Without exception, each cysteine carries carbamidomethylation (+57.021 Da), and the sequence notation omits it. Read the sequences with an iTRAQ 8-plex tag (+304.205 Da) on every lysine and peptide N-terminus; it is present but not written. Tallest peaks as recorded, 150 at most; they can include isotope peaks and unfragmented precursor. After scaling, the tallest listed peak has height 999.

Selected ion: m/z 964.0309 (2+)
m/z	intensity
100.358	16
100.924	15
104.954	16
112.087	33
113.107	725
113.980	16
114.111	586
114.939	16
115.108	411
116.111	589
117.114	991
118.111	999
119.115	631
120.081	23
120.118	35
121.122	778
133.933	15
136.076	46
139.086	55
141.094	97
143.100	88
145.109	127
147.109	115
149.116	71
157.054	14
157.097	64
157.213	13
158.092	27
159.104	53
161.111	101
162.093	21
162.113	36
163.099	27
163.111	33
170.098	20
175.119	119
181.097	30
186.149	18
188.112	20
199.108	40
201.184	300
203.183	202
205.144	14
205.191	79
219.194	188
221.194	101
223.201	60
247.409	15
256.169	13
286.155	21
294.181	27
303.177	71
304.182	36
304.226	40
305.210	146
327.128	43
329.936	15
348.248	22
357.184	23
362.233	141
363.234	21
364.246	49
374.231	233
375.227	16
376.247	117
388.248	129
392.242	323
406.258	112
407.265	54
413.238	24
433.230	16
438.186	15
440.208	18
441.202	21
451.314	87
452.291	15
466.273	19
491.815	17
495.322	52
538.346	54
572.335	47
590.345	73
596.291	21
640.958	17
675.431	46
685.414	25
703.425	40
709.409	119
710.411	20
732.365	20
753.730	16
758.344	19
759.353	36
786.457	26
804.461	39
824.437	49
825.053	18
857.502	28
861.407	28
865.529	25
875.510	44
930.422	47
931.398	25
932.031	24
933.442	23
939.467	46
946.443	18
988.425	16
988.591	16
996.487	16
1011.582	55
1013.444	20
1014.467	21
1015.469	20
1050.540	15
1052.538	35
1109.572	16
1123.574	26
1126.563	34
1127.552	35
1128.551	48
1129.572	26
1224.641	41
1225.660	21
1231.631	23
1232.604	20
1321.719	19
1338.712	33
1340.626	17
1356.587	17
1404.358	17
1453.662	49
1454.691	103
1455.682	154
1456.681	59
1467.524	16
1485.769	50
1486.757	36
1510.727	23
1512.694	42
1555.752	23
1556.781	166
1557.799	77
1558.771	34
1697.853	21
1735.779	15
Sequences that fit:
#1 SPTITALDDGNSK	99%
Formula: C68[13C]14H139N21[15N]2O29
Calculated mass: 1926.0519 Da
Error: -2.4 ppm
Observed mass: 1926.047 Da
Residues the ladder does not order: P2-T3, G10-N11
Labelled peaks:
  113.107 reporter
  114.111 reporter
  115.108 reporter
  116.111 reporter
  117.114 reporter
  118.111 reporter
  119.115 reporter
  120.118 reporter
  121.122 reporter
  305.210 intact tag
  364.246 a1
  392.242 b1
  451.314 y1
  538.346 y2
  572.335 b3-H2O
  590.345 b3
  675.431 a4
  685.414 b4-H2O
  703.425 b4
  709.409 y4
  710.411 y4 M+1
  786.457 b5-H2O
  804.461 b5
  824.437 y5
  857.502 b6-H2O
  875.510 b6
  939.467 y6
  988.591 b7
  1052.538 y7
  1123.574 y8
  1224.641 y9

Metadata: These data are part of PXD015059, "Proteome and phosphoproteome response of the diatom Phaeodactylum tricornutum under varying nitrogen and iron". Species: Phaeodactylum tricornutum. Conditions of this sample: material: cells. enzyme=trypsin. Instrument = LTQ Orbitrap Velos.